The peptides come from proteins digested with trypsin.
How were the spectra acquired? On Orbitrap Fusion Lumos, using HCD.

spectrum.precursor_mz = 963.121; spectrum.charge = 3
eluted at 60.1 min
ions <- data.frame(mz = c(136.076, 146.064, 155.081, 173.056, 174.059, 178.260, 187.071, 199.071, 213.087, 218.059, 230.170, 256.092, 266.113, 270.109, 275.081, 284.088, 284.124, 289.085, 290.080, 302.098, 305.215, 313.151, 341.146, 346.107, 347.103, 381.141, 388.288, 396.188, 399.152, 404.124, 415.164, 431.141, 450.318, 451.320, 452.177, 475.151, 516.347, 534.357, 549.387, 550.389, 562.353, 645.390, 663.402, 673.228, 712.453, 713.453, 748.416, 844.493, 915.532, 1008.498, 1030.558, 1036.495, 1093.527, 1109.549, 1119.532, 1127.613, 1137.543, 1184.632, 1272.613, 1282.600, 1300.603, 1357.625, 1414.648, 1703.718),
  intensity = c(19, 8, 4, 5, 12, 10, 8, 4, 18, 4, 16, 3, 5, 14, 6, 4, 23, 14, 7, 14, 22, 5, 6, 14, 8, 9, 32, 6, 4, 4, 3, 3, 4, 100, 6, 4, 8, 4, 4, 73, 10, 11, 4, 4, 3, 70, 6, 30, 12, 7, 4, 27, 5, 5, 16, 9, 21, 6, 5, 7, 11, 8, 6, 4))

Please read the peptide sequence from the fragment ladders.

The neutral mass of the precursor (m/z 963.121, 3+) is 2886.341 Da.

Here is the y series, read from the C-terminus and starting from water plus a proton (19.018):
y1 451.320: +432.302 = K(+304.21)
y2 550.389: +99.069 = V
y3 713.453: +163.064 = Y
y4 844.493: +131.040 = M
y5 915.532: +71.039 = A
y6 1030.558: +115.026 = D
y7 1127.613: +97.055 = P
y8 1184.632: +57.019 = G
From the end of the y ladder to the whole peptide (MH+): 1702.72 = unidentified residues

b series (read from the N-terminus; start 1.007, a proton):
b1 174.059: +173.052 = M with the terminal +42.01
b2 289.085: +115.026 = D
b3 346.107: +57.022 = G
b4 475.151: +129.044 = E
b6 1036.495: +561.344 = a gap that may be E + K(+304.21) (this step gives no order)
b7 1137.543: +101.048 = T
b8 1300.603: +163.060 = Y
b9 1357.625: +57.022 = G
b10 1414.648: +57.023 = G
b12 1703.718: +289.070 = a gap that may be C(+57.02) + E (this step gives no order)

Partial sequence: (ac)-MDGE(561.344 Da)TYGG(289.070 Da)GPDAMYVK(tmtpro).

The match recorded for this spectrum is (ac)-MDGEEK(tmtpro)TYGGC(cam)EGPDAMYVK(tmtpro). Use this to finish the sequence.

561.344: EK(tmtpro), 561.345 by calculation
289.070: C(cam)E, 289.073 by calculation
Its calculated mass is 2886.337 Da, and the precursor gives 2886.341.

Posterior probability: 99%
Peaks accounted for:
451.320,y1 +K(tmtpro)
550.389,y2 +V
713.453,y3 +Y
844.493,y4 +M
915.532,y5 +A
1030.558,y6 +D
1127.613,y7 +P
1184.632,y8 +G
174.059,b1 +(ac)-M
289.085,b2 +D
346.107,b3 +G
475.151,b4 +E
1036.495,b6 +EK(tmtpro)
1137.543,b7 +T
1300.603,b8 +Y
1357.625,b9 +G
1414.648,b10 +G
1703.718,b12 +C(cam)E
1119.532,b7-18
1282.600,b8-18
146.064,a1
1008.498,a6
1109.549,a7
1272.613,a8
155.081,int. GP
173.056,int. DG
187.071,int. GE
213.087,int. PD
218.059,int. GC(cam)
266.113,int. EGP-18
270.109,int. GPD
275.081,int. GGC(cam)
284.088,int. DGE-18
284.124,int. EGP
290.080,int. C(cam)E
302.098,int. DGE
341.146,int. GPDA
347.103,int. GC(cam)E
399.152,int. EGPD
404.124,int. GGC(cam)E
415.164,int. PDAM
431.141,int. DGEE
516.347,int. K(tmtpro)T-18
534.357,int. K(tmtpro)T
562.353,int. EK(tmtpro)
645.390,int. EK(tmtpro)T-18
663.402,int. EK(tmtpro)T
748.416,int. GEEK(tmtpro)
136.076,imm Y
305.215,intact tag